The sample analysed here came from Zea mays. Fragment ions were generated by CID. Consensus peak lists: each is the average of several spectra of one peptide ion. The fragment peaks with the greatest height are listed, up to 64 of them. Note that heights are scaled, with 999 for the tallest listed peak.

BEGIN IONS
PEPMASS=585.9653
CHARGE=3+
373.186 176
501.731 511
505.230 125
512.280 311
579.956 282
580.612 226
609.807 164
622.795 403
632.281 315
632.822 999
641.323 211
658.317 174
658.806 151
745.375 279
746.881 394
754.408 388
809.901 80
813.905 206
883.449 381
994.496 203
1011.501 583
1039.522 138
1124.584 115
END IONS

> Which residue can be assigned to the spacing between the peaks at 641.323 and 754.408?
The observed gap, 113.085, agrees with the residue mass of leucine or isoleucine (L/I), 113.084.

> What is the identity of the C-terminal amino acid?
That is lysine (K).

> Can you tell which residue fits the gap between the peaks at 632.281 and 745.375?
The gap equals 113.094 and corresponds to leucine or isoleucine (L/I), which has a residue mass of 113.084.

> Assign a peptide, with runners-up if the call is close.
HTQHQIQELEAFFK (confidence 0.99)

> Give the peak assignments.
373.186 [b6(2+)] | 501.731 [b8(2+)] | 512.280 [y4] | 579.956 [precursor-H2O(3+)] | 622.795 [b10(2+)] | 632.281 [b5] | 641.323 [y5] | 658.317 [b11(2+)] | 745.375 [b6] | 754.408 [y6] | 809.901 [y13(2+)] | 883.449 [y7] | 1011.501 [y8] | 1124.584 [y9]

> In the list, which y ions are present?
y4, y5, y6, y7, y8, y9 and y13.

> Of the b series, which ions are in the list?
b5, b6, b8, b10 and b11.